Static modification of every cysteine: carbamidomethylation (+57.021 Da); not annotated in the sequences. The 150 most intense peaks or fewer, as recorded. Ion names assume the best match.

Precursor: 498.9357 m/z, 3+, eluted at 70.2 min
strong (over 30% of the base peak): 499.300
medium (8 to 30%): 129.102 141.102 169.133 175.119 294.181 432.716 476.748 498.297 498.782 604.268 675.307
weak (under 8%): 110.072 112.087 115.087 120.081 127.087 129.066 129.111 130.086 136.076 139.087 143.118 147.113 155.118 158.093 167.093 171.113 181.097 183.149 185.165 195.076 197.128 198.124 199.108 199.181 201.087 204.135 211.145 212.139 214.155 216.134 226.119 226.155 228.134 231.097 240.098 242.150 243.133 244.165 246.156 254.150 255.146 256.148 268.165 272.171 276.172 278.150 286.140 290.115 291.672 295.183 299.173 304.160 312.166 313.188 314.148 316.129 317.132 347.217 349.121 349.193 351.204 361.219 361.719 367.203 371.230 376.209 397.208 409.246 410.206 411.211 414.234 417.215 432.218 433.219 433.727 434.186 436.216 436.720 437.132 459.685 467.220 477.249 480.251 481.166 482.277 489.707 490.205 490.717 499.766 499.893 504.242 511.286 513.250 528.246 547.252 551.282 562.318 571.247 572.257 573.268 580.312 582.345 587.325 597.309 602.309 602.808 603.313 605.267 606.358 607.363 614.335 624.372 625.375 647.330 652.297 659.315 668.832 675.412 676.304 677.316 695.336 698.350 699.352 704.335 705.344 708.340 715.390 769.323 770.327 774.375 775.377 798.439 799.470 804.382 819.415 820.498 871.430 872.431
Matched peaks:
mz,ion
112.087,Imm-R-NH3
158.093,y1-NH3
175.119,y1
198.124,b2-H2O
199.108,b2-NH3
216.134,b2
228.134,internal VAG
268.165,internal PVA
304.160,y2
313.188,b3
361.219,b7(2+)
361.719,b7(2+) iso1
397.208,b4-NH3
409.246,internal PTPL
414.234,b4
432.218,y3
436.216,y8(2+)
436.720,y8(2+) iso1
511.286,b5
547.252,y4
587.325,b12-H2O(2+)
604.268,y5
605.267,y5 iso1
606.358,b6-H2O
607.363,b6-H2O iso1
624.372,b6
625.375,b6 iso1
675.307,y6
676.304,y6 iso1
774.375,y7
775.377,y7 iso1
820.498,b8
871.430,y8
872.431,y8 iso1
Possible identities: {"SKPTPLPVAGDQER": 0.99}
Theoretical neutral mass: 1493.7838 Da | Backbone bonds with an ion: 12 of 13 | Precursor neutral mass: 1493.785 Da | Residues the ladder does not order: S1-K2

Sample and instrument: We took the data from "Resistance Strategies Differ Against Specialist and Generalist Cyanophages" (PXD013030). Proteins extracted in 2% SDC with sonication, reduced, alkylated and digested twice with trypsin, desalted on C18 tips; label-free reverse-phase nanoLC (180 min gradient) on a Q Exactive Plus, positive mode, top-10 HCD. Recorded for this sample: organism: Synechococcus; treatment: cyanophage infection. enzyme=trypsin. Precursors were fragmented using HCD.